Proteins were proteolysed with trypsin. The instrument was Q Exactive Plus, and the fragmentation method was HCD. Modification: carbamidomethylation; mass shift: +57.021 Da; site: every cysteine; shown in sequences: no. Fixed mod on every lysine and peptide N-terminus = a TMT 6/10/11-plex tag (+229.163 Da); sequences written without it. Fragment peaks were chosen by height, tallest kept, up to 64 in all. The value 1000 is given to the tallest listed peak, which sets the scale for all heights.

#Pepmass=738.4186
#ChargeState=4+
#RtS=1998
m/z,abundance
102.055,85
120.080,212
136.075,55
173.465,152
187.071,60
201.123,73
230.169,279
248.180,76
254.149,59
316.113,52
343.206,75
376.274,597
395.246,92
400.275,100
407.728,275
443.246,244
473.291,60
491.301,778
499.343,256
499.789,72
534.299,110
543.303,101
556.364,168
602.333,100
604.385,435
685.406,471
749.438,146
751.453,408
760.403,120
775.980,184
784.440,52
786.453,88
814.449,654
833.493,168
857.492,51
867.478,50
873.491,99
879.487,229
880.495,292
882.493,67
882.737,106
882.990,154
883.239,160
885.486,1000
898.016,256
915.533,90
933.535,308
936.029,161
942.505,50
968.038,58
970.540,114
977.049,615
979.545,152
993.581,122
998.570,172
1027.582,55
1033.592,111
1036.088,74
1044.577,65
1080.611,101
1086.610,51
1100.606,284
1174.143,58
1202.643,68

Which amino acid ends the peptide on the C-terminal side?
K = lysine.

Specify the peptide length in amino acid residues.
A total of 21 residues.

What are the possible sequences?
AVVGEEALSAEDKLSLEFLDK
Match probability: 0.99

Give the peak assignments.
885.486: b7+
491.301: y2+
814.449: b6+
977.049: y13++
376.274: y1+
685.406: b5+
604.385: y3+
751.453: y4+
933.535: y12++
880.495: y5+
1100.606: b17++
230.169: whole tag
499.343: b3+
898.016: y11++
443.246: internal LSLE
879.487: b13++
120.080: imm F
775.980: y9++
998.570: b8+
833.493: y10++
556.364: b4+
936.029: b14++
979.545: b15++
993.581: y6+
970.540: b15-H2O++
1033.592: y14++
1080.611: y7+
400.275: b2+
602.333: internal EDK
786.453: a6+
102.055: imm E
1036.088: b16++
201.123: internal LS
473.291: y2-H2O+
187.071: internal GE
1174.143: b18++
968.038: y13-H2O++
316.113: internal GEE
857.492: a7+
867.478: b7-H2O+